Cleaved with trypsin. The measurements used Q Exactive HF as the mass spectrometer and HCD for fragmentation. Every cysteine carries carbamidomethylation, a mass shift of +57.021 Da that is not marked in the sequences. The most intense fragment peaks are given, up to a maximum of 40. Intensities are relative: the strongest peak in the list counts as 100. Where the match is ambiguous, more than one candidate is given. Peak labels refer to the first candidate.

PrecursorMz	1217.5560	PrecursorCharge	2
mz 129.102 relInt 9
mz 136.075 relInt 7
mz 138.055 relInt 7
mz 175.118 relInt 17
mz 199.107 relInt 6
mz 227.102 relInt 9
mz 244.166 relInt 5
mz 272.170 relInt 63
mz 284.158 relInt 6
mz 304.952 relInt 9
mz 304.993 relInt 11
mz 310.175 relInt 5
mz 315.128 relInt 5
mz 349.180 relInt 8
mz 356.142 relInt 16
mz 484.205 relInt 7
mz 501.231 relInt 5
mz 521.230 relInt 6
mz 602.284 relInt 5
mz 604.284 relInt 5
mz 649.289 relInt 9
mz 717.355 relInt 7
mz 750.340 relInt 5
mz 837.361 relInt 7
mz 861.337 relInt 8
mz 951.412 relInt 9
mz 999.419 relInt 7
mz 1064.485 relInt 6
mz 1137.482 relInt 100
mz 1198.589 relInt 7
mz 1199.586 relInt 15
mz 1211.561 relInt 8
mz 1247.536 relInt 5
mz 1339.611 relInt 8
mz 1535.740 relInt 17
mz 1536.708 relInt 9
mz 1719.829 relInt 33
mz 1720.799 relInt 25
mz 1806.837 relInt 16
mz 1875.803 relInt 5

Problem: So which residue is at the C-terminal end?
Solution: That is arginine (R).

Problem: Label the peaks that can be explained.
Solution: y(1)+ (175.12), y(3)+ (349.18), y(5)+ (521.23), y(7)+ (649.29), y(8)+ (750.34), y(9)+ (837.36), y(10)+ (951.41), y(11)+ (1064.49), y(12)+ (1211.56), y(13)+ (1339.61), y(15)+ (1535.74), y(17)+ (1719.83), y(18)+ (1806.84), int(SPV) (284.16), int(PEE) (356.14), int(PEEQ) (484.21)

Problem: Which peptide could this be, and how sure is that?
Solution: GSPEEQSPSPVQFINSTGAGDSSR, probability 99%

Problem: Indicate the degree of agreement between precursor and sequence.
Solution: Theoretical m/z 1217.5595; mass error -2.9 ppm.

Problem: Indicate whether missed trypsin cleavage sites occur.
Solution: Missed cleavages: none.

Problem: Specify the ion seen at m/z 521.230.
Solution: Peak at m/z 521.230, assigned y(5)+: the last 5 residues (GDSSR), charge 1+.

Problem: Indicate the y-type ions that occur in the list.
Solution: y1, y3, y5, y7, y8, y9, y10, y11, y12, y13, y15, y17 and y18.